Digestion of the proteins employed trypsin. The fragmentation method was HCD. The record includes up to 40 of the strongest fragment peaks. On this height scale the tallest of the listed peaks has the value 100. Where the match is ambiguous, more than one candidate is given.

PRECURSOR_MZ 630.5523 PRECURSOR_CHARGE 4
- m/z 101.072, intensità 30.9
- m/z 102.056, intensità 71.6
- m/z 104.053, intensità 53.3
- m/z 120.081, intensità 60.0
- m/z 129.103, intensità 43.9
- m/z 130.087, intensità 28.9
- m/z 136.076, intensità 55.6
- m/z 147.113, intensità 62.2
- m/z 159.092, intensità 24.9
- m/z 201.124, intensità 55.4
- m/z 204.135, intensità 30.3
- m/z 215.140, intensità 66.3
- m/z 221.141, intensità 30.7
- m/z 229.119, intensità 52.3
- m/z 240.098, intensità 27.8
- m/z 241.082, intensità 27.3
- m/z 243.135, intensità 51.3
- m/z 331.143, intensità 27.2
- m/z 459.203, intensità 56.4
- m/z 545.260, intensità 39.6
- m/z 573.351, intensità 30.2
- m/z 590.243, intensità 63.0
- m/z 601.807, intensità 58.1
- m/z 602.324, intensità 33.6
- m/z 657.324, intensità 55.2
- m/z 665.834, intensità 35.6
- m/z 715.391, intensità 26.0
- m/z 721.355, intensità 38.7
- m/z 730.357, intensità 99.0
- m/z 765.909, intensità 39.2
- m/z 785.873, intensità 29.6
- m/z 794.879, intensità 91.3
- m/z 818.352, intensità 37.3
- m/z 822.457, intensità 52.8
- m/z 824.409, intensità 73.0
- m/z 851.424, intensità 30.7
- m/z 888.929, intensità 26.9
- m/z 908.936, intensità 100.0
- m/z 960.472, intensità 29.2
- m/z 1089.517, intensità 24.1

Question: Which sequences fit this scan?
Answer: MAQQMLDLEEQLEEEEAARQK
Probability correct: 99%
Runners-up: none

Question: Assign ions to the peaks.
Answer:
101.072  imm(Q)
102.056  imm(E)
104.053  imm(M)
129.103  y1-H2O
130.087  y1-NH3
147.113  y1
201.124  int. LD-CO
215.140  int. LE-CO
229.119  int. LD
243.135  int. LE
331.143  b3
459.203  b4
545.260  y9^2+
573.351  y5
590.243  b5
601.807  y10^2+
657.324  y11-NH3^2+
665.834  y11^2+
721.355  y12-H2O^2+
730.357  y12^2+
785.873  y13-H2O^2+
794.879  y13^2+
818.352  b7
851.424  y14^2+
908.936  y15^2+
960.472  y8
1089.517  y9

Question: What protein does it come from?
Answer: Myosin-11 (MYH11, P35749), residues 948 to 968.

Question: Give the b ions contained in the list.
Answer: b3, b4, b5 and b7.

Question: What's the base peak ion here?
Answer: The ion observed at m/z 908.936 is y15^2+. It represents the last 15 residues (DLEEQLEEEEAARQK), charge 2+.